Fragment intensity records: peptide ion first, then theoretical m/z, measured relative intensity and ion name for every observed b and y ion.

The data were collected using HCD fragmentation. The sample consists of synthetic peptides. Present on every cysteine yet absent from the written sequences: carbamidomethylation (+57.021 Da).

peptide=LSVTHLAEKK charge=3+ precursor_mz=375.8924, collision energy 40
147.113 100.0% y1; 201.123 26.4% b2; 275.208 83.6% y2; 363.219 49.3% y6(2+); 404.250 21.2% y3;
413.743 29.8% y7(2+); 463.277 6.9% y8(2+); 475.287 65.5% y4; 506.793 5.7% y9(2+); 538.298 30.2% b5;
588.372 76.7% y5; 725.430 28.9% y6; 826.478 31.9% y7

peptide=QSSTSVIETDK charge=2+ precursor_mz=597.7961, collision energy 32
147.113 18.5% y1; 262.140 15.6% y2; 363.187 35.8% y3; 492.230 47.9% y4; 605.314 93.0% y5;
704.383 61.1% y6; 791.415 100.0% y7; 892.462 49.4% y8; 979.494 49.0% y9; 1066.526 9.8% y10

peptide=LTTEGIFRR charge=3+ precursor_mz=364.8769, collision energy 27
175.119 5.3% y1; 215.139 4.4% b2; 239.648 0.3% y3(2+); 296.190 0.5% y4(2+); 316.187 0.2% b3;
324.701 15.5% y5(2+); 331.220 0.5% y2; 389.222 7.3% y6(2+); 439.746 72.9% y7(2+); 459.756 1.4% b8(2+);
478.288 1.9% y3; 490.270 100.0% y8(2+); 591.373 0.4% y4; 648.394 2.7% y5; 777.437 1.8% y6

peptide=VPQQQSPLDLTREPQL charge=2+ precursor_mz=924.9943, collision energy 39
132.102 2.3% y1; 197.128 31.4% b2; 260.160 10.6% y2; 325.187 22.6% b3; 357.213 46.7% y3;
453.246 18.3% b4; 486.256 5.6% y4; 486.261 5.6% y8(2+); 581.304 6.9% b5; 591.330 2.4% y10(2+);
642.357 18.0% y5; 668.336 2.0% b6; 743.405 44.2% y6; 856.489 100.0% y7; 971.516 27.3% y8;
1084.600 11.0% y9; 1181.652 93.7% y10; 1268.684 58.3% y11; 1396.743 21.9% y12; 1524.802 15.0% y13;
1652.860 6.8% y14

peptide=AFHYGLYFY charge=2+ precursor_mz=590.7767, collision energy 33
182.081 100.0% y1; 329.150 52.2% y2; 356.172 41.2% b3; 519.235 18.5% b4; 576.257 40.0% b5;
689.341 99.3% b6; 852.404 88.8% b7; 962.441 2.0% y7; 999.472 19.4% b8

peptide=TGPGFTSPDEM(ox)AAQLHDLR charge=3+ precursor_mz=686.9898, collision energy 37
159.076 3.4% b2; 175.119 18.1% y1; 256.129 2.3% b3; 270.648 8.6% y4(2+); 288.203 100.0% y2;
313.151 2.5% b4; 403.230 15.1% y3; 460.219 2.9% b5; 462.257 2.4% y8(2+); 540.289 32.3% y4;
600.296 3.6% y10(2+); 653.373 39.5% y5; 706.335 25.4% y12(2+); 749.851 6.6% y13(2+); 781.432 36.2% y6;
852.469 47.0% y7; 902.420 3.4% y16(2+); 923.506 40.9% y8; 1070.541 6.5% y9; 1314.611 3.1% y11;
1411.663 2.4% y12